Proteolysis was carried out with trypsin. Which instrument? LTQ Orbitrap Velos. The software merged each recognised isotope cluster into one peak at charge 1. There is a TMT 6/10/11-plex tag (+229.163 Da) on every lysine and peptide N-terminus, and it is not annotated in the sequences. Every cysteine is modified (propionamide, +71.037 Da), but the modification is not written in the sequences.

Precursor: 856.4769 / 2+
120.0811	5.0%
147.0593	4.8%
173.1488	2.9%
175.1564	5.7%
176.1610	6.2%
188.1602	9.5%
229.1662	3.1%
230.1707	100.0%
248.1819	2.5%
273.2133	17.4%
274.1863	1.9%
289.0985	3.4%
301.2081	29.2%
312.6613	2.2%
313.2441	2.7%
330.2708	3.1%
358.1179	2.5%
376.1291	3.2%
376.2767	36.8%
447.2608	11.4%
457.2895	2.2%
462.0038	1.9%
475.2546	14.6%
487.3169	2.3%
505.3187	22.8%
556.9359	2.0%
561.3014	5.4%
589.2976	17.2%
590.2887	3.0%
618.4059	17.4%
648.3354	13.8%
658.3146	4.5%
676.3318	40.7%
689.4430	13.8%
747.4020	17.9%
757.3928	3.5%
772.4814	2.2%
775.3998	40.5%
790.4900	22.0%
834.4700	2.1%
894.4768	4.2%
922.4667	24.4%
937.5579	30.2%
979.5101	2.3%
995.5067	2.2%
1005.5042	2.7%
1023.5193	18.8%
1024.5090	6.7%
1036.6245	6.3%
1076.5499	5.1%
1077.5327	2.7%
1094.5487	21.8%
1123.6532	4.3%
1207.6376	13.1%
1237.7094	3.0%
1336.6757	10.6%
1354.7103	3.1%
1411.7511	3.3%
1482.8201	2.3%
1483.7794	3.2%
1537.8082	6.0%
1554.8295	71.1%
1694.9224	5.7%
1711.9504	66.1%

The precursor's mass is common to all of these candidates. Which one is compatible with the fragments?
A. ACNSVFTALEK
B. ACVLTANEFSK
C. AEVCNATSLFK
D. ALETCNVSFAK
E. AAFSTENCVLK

A, which is ACNSVFTALEK. Matched ions (b and y): 20 for A, 6 for B, 4 for C, 4 for D and 4 for E.

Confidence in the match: almost certain
What each peak is:
| m/z | ion |
|---|---|
| 376.28 | y1 |
| 505.32 | y2 |
| 618.41 | y3 |
| 689.44 | y4 |
| 790.49 | y5 |
| 937.56 | y6 |
| 1036.62 | y7 |
| 1123.65 | y8 |
| 1237.71 | y9 |
| 1411.75 | y10 |
| 301.21 | b1 |
| 475.25 | b2 |
| 589.30 | b3 |
| 676.33 | b4 |
| 775.40 | b5 |
| 922.47 | b6 |
| 1023.52 | b7 |
| 1094.55 | b8 |
| 1207.64 | b9 |
| 1336.68 | b10 |
| 772.48 | y5-18 |
| 658.31 | b4-18 |
| 757.39 | b5-18 |
| 1005.50 | b7-18 |
| 1076.55 | b8-18 |
| 1077.53 | b8-17 |
| 273.21 | a1 |
| 447.26 | a2 |
| 561.30 | a3 |
| 648.34 | a4 |
| 747.40 | a5 |
| 894.48 | a6 |
| 1711.95 | precursor |
| 289.10 | CN internal |
| 358.12 | CNS-18 internal |
| 376.13 | CNS internal |
| 120.08 | imm. F |
| 230.17 | intact tag |